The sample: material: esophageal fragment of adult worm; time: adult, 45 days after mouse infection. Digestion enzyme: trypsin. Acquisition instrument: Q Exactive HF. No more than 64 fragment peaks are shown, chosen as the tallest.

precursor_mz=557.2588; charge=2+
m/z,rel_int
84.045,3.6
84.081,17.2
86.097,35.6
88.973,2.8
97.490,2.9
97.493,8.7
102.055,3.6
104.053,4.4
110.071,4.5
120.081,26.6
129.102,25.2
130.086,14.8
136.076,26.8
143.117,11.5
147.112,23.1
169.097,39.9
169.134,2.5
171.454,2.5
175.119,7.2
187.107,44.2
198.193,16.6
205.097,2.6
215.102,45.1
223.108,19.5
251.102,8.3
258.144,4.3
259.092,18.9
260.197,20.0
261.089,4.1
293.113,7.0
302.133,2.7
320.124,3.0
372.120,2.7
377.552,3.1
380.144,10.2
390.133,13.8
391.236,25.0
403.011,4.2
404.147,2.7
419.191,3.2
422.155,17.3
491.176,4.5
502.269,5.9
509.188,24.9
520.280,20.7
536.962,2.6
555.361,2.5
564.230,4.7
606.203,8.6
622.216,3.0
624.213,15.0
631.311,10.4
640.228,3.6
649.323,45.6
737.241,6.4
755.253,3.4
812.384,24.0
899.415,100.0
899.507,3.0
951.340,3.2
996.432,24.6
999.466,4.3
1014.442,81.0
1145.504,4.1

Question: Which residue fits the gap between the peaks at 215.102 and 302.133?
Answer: The gap comes to 87.031. The residue that fits is serine (S), residue mass 87.032.

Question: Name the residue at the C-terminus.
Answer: Lysine, written K.

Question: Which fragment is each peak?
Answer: 147.11 [y_1 +K], 260.20 [y_2 +L], 391.24 [y_3 +M], 520.28 [y_4 +E], 649.32 [y_5 +E], 812.38 [y_6 +Y], 899.42 [y_7 +S], 1014.44 [y_8 +D], 215.10 [b_2 +VD], 302.13 [b_3 +S], 129.10 [y_1-H2O], 130.09 [y_1-NH3], 502.27 [y_4-H2O], 631.31 [y_5-H2O], 996.43 [y_8-H2O], 187.11 [a_2], 223.11 [internal SY-CO], 251.10 [internal SY], 259.09 [internal EE], 261.09 [internal EM], 293.11 [internal YE], 372.12 [internal EEM-H2O], 380.14 [internal SYE], 390.13 [internal EEM], 404.15 [internal YEE-H2O], 422.16 [internal YEE], 509.19 [internal SYEE], 84.05 [imm(E-H2O)], 84.08 [imm(K-NH3)], 86.10 [imm(L/I)], 102.06 [imm(E)], 104.05 [imm(M)], 136.08 [imm(Y)]

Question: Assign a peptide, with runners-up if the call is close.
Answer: VDSYEEMLK (confidence 99%)